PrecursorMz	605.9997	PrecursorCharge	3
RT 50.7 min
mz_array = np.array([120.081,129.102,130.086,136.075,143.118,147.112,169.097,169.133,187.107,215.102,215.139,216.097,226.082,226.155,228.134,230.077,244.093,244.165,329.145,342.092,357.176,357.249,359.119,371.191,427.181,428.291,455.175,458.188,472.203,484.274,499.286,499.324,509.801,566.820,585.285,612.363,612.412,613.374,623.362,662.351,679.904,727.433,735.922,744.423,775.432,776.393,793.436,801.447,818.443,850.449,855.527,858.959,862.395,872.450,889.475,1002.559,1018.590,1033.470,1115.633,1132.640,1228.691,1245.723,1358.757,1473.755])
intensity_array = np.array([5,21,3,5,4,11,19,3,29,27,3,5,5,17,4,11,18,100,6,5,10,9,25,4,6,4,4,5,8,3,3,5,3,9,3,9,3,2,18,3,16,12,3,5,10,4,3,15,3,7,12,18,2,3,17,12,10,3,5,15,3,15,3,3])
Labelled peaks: 147.112 y1 | 244.165 y2 | 357.249 y3 | 499.324 y5 | 612.412 y6 | 727.433 y7 | 855.527 y8 | 1018.590 y9 | 509.801 y9^2 | 1132.640 y10 | 566.820 y10^2 | 1245.723 y11 | 623.362 y11^2 | 679.904 y12^2 | 744.423 y13^2 | 801.447 y14^2 | 858.959 y15^2 | 215.102 b2 | 329.145 b3 | 458.188 b4 | 129.102 y1-18 | 130.086 y1-17 | 226.155 y2-18 | 1228.691 y11-17 | 850.449 y15-17^2 | 187.107 a2 | 216.097 int(NE-28) | 226.082 int(NE-18) | 228.134 int(LN) | 230.077 int(DN) | 244.093 int(NE) | 357.176 int(NEI) | 359.119 int(DNE) | 371.191 int(DLAA) | 472.203 int(DNEI) | 136.075 imm Y
Peptide call: VDNEILNYKDLAALPK
Conf.: 99%
Modified residues: none
Molecular formula: C82H134N20O26
Precursor error: -0.3 ppm
Matched intensity: 77%
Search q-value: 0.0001
Source protein: Actin-binding LIM protein 3 (ABLIM3, O94929)
Position in protein: 299-314
Measured neutral mass: 1814.977 Da
Order not shown by the fragments: none

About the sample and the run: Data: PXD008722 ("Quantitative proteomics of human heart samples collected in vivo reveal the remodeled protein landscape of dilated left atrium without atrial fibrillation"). Sampled organism(s): Homo sapiens. The digesting enzyme was trypsin. Instrument and fragmentation method: Q Exactive, HCD.